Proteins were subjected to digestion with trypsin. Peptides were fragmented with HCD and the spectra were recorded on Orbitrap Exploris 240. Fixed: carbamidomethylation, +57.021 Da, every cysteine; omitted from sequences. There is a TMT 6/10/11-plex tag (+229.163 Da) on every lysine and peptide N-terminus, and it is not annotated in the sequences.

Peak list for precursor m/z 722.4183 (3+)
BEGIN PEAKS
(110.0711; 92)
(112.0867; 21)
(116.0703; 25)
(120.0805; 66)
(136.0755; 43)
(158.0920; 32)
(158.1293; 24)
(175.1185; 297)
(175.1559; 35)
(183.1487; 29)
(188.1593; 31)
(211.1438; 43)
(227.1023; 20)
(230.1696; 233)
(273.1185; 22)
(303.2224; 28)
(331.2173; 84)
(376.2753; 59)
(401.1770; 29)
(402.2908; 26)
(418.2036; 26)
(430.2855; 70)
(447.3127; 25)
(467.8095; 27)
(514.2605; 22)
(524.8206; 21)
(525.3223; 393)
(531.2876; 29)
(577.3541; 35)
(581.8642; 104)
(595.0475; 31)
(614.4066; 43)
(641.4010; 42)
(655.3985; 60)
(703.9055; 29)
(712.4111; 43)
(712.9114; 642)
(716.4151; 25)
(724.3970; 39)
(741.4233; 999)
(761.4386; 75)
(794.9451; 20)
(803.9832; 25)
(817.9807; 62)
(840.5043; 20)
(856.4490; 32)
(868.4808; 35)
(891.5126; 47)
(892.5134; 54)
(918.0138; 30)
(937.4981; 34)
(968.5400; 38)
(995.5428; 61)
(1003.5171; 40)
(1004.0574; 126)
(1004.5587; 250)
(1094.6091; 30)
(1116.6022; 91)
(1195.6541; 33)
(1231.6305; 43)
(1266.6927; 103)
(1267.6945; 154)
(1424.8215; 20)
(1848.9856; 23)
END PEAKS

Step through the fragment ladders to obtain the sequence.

Since the precursor at m/z 722.4183 has charge 3+, its neutral mass is 2164.233 Da.

Series: y; read from: C-terminus; start: water plus a proton (19.018):
y1 175.1185: +156.1007 = R
y3 418.2036: +243.0851 = a gap that could be D + Q, or E + N, or G + W
y4 531.2876: +113.0840 = L/I
y6 741.4233: +210.1357 = a gap that could be L/I + P
y7 856.4490: +115.0257 = D
y8 1003.5171: +147.0681 = F
y9 1116.6022: +113.0851 = L/I
y10 1231.6305: +115.0283 = D
From the final y ion to the whole peptide (MH+): 933.61 = a gap (residues unknown)

b ladder, read from the N-terminal end, beginning with a proton (1.007):
b1 331.2173: +330.2100 = T with the terminal +229.16
b2 430.2855: +99.0682 = V
b3 577.3541: +147.0686 = F
b? 1424.8215: +847.4674 = a gap (residues unknown)

The complement of y 1231.6305 lies 357.26 from b 577.3541: K(+229.16)

The steps fix TVFKDLFD<210.1357>L<243.0851>R, where a mass stands for residues that they leave open. L is written for L/I.

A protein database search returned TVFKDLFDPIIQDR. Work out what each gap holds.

The gap of 210.1357 is PI, calculated 210.137.
The gap of 243.0851 is QD, calculated 243.086.
Whole peptide: calculated 2164.230 Da, measured 2164.233.

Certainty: 0.99
Peaks accounted for: 741.42 [y6] | 712.91 [b8^2+] | 525.32 [b5^2+] | 175.12 [y1] | 230.17 [intact tag] | 581.86 [b6^2+] | 1116.60 [y9] | 331.22 [b1] | 761.44 [b9^2+] | 430.29 [b2] | 120.08 [imm. F] | 817.98 [b10^2+] | 655.40 [b7^2+] | 211.14 [internal PI] | 1231.63 [y10] | 1003.52 [y8] | 724.40 [y6-NH3] | 577.35 [b3] | 868.48 [y12^2+] | 158.09 [y1-NH3] | 856.45 [y7] | 918.01 [y13^2+] | 703.91 [b8-H2O^2+] | 183.15 [internal PI-CO] | 401.18 [y3-NH3] | 531.29 [y4] | 303.22 [a1] | 467.81 [b4^2+] | 418.20 [y3] | 402.29 [a2] | 716.42 [precursor-H2O^3+] | 273.12 [y2-NH3] | 514.26 [y4-NH3] | 112.09 [imm. R-NH3] | 1424.82 [b8] | 794.95 [y11^2+]